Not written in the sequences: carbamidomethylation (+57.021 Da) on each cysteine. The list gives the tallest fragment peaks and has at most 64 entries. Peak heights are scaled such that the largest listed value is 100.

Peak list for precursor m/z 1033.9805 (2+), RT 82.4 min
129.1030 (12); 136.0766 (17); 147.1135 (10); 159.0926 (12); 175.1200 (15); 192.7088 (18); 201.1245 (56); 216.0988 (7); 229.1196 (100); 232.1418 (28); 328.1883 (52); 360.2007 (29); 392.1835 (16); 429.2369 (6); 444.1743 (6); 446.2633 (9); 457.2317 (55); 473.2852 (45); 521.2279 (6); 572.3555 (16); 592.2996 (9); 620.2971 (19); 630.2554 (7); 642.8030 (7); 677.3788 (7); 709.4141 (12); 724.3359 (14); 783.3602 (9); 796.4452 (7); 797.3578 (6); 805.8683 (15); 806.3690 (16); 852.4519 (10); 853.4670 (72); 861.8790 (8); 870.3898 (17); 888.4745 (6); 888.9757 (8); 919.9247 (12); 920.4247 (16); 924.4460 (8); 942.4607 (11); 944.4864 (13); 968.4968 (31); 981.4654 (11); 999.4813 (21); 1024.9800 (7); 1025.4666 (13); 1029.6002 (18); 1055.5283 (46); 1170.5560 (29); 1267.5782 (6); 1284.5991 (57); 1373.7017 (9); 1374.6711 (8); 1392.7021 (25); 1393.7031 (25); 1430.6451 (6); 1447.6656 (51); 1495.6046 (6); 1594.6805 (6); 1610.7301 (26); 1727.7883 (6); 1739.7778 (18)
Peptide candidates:
1. DIVEYYNDSN[+0.9840]GSHVLQGR (99%)
Elemental formula: C88H131N25O33
Share of listed intensity explained: 78%
Taxon: Homo sapiens
Order not shown by the fragments: D1-I2
Interpreted peaks: 136.0766 (imm. Y), 175.1200 (y1+), 201.1245 (a2+), 229.1196 (b2+), 232.1418 (y2+), 328.1883 (b3+), 360.2007 (y3+), 392.1835 (int(VEY)), 429.2369 (a4+), 457.2317 (b4+), 473.2852 (y4+), 572.3555 (y5+), 592.2996 (a5+), 620.2971 (b5+), 642.8030 (y12++), 709.4141 (y6+), 724.3359 (y13++), 783.3602 (b6+), 796.4452 (y7+), 797.3578 (y14-NH3++), 805.8683 (y14++), 806.3690 (y14++ 13C), 853.4670 (y8+), 861.8790 (y15-NH3++), 870.3898 (y15++), 919.9247 (y16++), 920.4247 (y16++ 13C), 968.4968 (y9+), 1024.9800 (prec-H2O++), 1025.4666 (prec-NH3++), 1055.5283 (y10+), 1170.5560 (y11+), 1267.5782 (y12-NH3+), 1284.5991 (y12+), 1430.6451 (y13-NH3+), 1447.6656 (y13+), 1495.6046 (b13+), 1594.6805 (b14+), 1610.7301 (y14+), 1739.7778 (y15+)

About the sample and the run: This sample is of Homo sapiens origin. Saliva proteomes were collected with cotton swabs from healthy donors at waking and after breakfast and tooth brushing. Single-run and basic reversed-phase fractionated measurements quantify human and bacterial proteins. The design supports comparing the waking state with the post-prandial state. Experimental condition: material: saliva; clinical group: healthy. Peptides were generated by digestion with trypsin. Which fragmentation method? HCD.